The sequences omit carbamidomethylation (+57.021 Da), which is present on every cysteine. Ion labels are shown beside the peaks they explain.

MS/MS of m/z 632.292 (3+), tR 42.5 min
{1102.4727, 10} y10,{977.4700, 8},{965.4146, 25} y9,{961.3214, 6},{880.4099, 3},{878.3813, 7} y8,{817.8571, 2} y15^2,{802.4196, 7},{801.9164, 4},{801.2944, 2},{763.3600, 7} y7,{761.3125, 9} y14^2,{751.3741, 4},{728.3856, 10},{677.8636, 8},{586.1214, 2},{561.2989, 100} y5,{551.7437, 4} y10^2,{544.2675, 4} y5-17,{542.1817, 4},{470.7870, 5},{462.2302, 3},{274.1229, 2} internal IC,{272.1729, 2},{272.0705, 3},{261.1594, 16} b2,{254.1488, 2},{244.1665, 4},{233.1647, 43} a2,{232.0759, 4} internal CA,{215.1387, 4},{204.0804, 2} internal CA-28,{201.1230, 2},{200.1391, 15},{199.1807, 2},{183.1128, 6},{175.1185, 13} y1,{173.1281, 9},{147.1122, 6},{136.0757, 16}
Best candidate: FLICASTHSDSDPSTTR
Confidence: high
Formula: C78H123N23O30S
Explained intensity: 65%
Backbone bonds with an ion: 8 of 16
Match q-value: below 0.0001
Neutral mass: 1893.854 Da

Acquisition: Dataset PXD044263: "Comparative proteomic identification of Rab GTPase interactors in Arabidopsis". organism=Arabidopsis thaliana. Sample conditions: strain: Col-0; material: roots; treatment: naphthyl acetic acid; dose: 5 µM; time: 3 days after treatment (17 days growth); medium: 0.3x Murashige and Skoog, 1% sucrose, liquid; extract: anti-GFP co-immunoprecipitation of crosslinked microsomes. Cleaved with trypsin. Tandem mass spectra were obtained on Q Exactive.